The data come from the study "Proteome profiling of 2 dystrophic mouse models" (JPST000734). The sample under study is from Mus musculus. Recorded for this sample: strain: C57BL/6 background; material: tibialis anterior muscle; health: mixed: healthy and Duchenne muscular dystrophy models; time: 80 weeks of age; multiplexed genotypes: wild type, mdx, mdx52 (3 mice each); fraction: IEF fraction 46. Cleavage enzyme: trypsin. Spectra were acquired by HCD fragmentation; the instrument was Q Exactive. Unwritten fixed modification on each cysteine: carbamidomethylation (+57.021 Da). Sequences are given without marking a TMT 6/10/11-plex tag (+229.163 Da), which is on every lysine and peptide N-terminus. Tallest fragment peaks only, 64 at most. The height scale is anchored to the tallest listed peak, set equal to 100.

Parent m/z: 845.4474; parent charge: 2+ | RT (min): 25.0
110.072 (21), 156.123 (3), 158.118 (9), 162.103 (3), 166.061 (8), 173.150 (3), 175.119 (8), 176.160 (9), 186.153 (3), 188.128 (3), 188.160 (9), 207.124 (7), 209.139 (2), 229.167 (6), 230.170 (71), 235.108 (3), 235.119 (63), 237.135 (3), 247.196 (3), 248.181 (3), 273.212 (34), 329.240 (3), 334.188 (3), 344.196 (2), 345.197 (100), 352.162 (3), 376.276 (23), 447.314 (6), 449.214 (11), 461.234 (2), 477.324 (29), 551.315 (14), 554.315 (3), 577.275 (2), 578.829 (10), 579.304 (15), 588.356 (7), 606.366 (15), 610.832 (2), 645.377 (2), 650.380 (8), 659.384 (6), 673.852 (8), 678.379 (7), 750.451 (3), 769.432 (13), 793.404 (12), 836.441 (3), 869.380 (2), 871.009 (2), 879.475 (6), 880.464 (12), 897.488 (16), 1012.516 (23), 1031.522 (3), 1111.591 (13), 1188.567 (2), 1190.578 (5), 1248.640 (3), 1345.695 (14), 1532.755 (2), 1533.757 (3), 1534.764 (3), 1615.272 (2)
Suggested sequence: DPHVDQYETK
Confidence: high, 99%
Modifications: only the fixed ones | Error: +1.6 ppm | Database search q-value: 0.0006 | Protein's organism: Mus musculus | Order taken from the database: none
Peak annotations: Imm-H = 110.072; int(PH-CO) = 207.124; int(HV-CO) = 209.139; whole tag = 230.170; int(PH) = 235.119; int(HV) = 237.135; int(PHV) = 334.188; b1 = 345.197; int(HVD) = 352.162; y1 = 376.276; int(PHVD) = 449.214; b6 2+ = 461.234; y2 = 477.324; a3 = 551.315; int(PHVDQ) = 577.275; b3 = 579.304; y3-H2O = 588.356; y3 = 606.366; a4 = 650.380; b4 = 678.379; y4 = 769.432; b5 = 793.404; precursor-H2O 2+ = 836.441; y5-H2O = 879.475; y5-NH3 = 880.464; y5 = 897.488; y6 = 1012.516; y7 = 1111.591; y8 = 1248.640; y9 = 1345.695